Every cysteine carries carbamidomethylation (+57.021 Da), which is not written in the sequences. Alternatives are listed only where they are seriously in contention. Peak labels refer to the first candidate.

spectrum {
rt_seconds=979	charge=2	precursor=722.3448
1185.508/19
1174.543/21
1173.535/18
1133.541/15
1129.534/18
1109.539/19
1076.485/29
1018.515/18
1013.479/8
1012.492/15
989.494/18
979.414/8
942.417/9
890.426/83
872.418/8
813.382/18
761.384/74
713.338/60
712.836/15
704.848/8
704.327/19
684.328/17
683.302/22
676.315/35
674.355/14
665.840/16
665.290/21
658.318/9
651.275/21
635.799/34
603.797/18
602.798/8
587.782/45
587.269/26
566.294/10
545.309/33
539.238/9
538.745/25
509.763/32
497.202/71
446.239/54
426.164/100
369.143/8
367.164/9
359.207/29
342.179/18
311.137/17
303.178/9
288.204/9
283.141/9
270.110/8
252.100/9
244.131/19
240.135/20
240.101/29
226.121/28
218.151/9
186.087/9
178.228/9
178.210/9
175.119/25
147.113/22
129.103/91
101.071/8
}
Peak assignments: y1 +R 175.119 | y3 +PS 359.207 | y4 +S 446.239 | y5 +V 545.309 | y6 +E 674.355 | y7 +S 761.384 | y8 +E 890.426 | y9 +K 1018.515 | y9++ 509.763 | y10 +D 1133.541 | y11++ +A 602.798 | b2 +[Gln->pyro-Glu]-QQ 240.101 | b3 +A 311.137 | b4 +D 426.164 | b6 +KE 683.302 | y3-NH3 342.179 | y8-H2O 872.418 | y12-NH3++ 658.318 | b6-H2O 665.290 | a3 283.141 | precursor-H2O++ 713.338 | int. DK 244.131 | imm. Q 101.071
Leading candidate: [Gln->pyro-Glu]-QQADKESEVSPSR (prob. 0.99)
Mods: cyclisation to pyroglutamate on the N-terminus | Chemical formula: C58H94N18O25 | Share of listed intensity explained: 46% | Bond coverage: 10 of 12 | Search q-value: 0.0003 | Measured neutral mass: 1442.675 Da | Stretches of unproven order: Q1-Q2, P11-S12

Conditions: Synthetic tryptic peptides representing human proteins were made in pools of about 1,000 peptides and measured by LC-MS/MS. Runs differ by peptide pool and by fragmentation method (HCD, CID, ETD, EThCD), to build a spectral library for deep-learning spectrum prediction. Recorded for this sample: run type: standard; material: synthetic tryptic peptide pool. Run on Orbitrap Fusion ETD, fragmented with HCD. Material: synthetic peptides.